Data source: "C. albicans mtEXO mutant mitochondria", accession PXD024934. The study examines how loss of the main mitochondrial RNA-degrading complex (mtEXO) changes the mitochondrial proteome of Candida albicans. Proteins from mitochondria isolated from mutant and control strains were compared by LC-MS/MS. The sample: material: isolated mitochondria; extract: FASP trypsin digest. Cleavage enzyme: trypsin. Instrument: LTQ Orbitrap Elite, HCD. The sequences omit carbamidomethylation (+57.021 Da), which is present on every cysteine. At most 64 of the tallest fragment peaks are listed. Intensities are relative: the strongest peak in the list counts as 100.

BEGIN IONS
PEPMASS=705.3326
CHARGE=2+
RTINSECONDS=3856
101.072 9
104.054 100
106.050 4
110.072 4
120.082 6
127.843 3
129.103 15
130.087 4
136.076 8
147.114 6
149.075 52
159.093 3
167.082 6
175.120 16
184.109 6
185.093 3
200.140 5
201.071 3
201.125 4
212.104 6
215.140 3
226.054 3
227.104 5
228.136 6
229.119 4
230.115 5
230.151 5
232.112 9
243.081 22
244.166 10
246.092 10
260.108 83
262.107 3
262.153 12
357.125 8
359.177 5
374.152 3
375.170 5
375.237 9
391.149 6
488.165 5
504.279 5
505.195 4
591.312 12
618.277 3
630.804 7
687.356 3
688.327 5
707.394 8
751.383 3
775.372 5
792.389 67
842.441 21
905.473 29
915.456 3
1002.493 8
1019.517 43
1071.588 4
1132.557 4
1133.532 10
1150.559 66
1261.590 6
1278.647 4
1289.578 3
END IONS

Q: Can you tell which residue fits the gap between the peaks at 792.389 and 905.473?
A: The residue matching the gap of 113.084 is leucine or isoleucine (L/I), residue mass 113.084.

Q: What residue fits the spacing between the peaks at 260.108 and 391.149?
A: Delta = 131.041; match: methionine (M) (residue mass 131.040).

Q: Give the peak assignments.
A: y1 175.12, y2 262.15, y3 375.24, y4 504.28, y5 591.31, y7 792.39, y8 905.47, y9 1019.52, y10 1150.56, b2 260.11, b3 391.15, b4 505.20, b5 618.28, y6-NH3 688.33, y9-NH3 1002.49, y10-H2O 1132.56, y10-NH3 1133.53, y11-NH3 1261.59, y11-H2O^2 630.80, b2-NH3 243.08, b4-NH3 488.17, a2 232.11, internal NL-CO 200.14, internal LS 201.13, internal NL 228.14, internal MN 246.09, internal MNL 359.18, internal QMN 374.15, imm(Q) 101.07, imm(M) 104.05

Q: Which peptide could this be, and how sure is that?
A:
1. MQMNLSNSEISR, confident, 99%

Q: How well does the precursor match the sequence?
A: The calculated m/z equals 705.3292; accordingly, the error equals +4.8 ppm.

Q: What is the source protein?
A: Mitochondrial thiamine pyrophosphate carrier 1 (MRS4, Q5A2T7), residues 54 to 65.

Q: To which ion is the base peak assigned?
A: The m/z 104.054 peak is imm(M), meaning the immonium ion of methionine.